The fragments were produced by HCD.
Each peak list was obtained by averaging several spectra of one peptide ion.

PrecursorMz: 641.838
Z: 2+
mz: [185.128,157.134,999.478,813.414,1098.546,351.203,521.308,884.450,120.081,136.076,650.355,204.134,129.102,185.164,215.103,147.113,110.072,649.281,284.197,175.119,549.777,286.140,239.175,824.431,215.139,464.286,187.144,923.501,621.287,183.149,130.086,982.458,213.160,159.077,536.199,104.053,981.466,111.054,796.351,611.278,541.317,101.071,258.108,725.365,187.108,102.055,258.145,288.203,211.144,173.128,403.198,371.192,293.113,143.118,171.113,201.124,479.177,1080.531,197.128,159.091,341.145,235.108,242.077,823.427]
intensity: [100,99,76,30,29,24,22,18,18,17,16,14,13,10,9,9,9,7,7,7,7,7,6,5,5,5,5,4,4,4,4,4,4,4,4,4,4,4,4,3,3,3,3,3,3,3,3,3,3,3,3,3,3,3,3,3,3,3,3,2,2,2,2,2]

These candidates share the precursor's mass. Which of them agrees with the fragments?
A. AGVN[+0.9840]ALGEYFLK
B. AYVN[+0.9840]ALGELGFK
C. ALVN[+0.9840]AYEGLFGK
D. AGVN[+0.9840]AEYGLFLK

The peptide is ALVN[+0.9840]AYEGLFGK (C). Tally of matched b and y ions: 1 for A, 5 for B, 13 for C and 1 for D.

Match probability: 0.99
Fragment annotation: y1 at 147.113, y2 at 204.134, y3 at 351.203, y4 at 464.286, y5 at 521.308, y6 at 650.355, y7 at 813.414, y8 at 884.450, y9 at 999.478, y10 at 1098.546, y10^2 at 549.777, b2 at 185.128, b3 at 284.197, y1-18 at 129.102, y1-17 at 130.086, y2-17 at 187.108, y9-18 at 981.466, y9-17 at 982.458, y10-18 at 1080.531, a2 at 157.134, int. GL-28 at 143.118, int. GL at 171.113, int. LV-28 at 185.164, int. LV at 213.160, int. VN[+0.9840] at 215.103, int. AY at 235.108, int. VN[+0.9840]A at 286.140, int. YE at 293.113, int. N[+0.9840]AYE at 479.177, E immonium at 102.055, F immonium at 120.081, Y immonium at 136.076